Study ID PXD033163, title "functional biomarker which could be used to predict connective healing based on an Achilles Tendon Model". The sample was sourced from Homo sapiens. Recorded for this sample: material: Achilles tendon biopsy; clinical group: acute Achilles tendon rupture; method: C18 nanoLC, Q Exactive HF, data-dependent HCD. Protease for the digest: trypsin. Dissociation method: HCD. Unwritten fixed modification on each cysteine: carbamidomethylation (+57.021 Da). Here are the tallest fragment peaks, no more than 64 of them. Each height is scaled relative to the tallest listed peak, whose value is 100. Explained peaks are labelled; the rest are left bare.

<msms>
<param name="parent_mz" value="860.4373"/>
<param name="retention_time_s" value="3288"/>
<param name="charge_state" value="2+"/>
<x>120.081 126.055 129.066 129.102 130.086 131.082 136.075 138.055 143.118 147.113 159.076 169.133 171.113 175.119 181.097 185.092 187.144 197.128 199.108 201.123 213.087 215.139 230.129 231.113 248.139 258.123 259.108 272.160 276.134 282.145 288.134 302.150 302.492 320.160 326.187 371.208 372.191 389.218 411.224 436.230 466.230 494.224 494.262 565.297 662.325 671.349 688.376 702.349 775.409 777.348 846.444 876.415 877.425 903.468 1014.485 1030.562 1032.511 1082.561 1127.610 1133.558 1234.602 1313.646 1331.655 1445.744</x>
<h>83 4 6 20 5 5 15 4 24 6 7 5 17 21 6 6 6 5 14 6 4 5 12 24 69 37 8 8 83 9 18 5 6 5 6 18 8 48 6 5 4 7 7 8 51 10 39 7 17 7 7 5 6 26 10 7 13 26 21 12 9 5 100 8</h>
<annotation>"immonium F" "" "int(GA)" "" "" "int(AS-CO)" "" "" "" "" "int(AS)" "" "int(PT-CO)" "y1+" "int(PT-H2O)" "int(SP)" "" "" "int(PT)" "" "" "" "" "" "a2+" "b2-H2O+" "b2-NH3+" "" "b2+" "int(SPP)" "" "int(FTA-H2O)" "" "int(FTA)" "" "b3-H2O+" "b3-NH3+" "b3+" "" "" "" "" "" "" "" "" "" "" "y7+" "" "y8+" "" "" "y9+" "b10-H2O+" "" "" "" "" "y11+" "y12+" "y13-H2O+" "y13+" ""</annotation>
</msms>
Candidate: QFIPTTEGASPPFTAR
Posterior probability: 99%
Mods: none | Calculated mass: 1718.8628 Da | Matched intensity: 61% | Bonds covered: 8 of 15 | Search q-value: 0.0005 | Source protein: Tenascin-X (TNXB, P22105) | Protein's organism: Homo sapiens | Neutral mass: 1718.860 Da | Order not fixed by the main ion series: Q1-F2, T6-E7, S10-A15